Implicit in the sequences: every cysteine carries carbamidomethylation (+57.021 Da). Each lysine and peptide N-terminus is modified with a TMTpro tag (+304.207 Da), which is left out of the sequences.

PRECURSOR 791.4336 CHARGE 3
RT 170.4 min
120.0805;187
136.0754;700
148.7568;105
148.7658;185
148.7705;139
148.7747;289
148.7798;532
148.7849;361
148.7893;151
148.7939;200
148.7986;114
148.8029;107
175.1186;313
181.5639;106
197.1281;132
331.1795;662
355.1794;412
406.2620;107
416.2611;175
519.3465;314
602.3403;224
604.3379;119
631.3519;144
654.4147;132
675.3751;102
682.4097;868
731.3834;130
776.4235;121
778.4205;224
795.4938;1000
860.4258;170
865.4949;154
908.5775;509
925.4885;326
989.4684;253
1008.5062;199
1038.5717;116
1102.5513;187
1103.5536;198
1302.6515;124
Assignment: TLYLLYAQLEEEWGLAR
Confidence in the match: firm, 99%
Elemental formula: C105[13C]7H171N23[15N]2O31 | Error: +1.7 ppm | Cleavages seen: 12 of 16 | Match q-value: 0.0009 | Protein match: Pre-mRNA-splicing factor SYF1 (XAB2, Q9HCS7) | Protein positions: 594-610 | Protein's organism: Homo sapiens | Measured neutral mass: 2371.279 Da | Order taken from the database: Y6-Q8, G14-A16
Fragment annotation: 795.49: b4; 682.41: b3; 136.08: imm(Y); 908.58: b5; 519.35: b2; 175.12: y1; 989.47: y8; 602.34: y5; 1103.55: y9 M+1; 1102.55: y9; 416.26: y4; 860.43: y7; 654.41: a3; 731.38: y6; 406.26: b1

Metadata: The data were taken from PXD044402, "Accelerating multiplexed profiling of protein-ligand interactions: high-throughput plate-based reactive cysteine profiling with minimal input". Material from Homo sapiens was analysed. Digestion was done with trypsin. Peptides were fragmented with HCD and the spectra were recorded on Orbitrap Eclipse.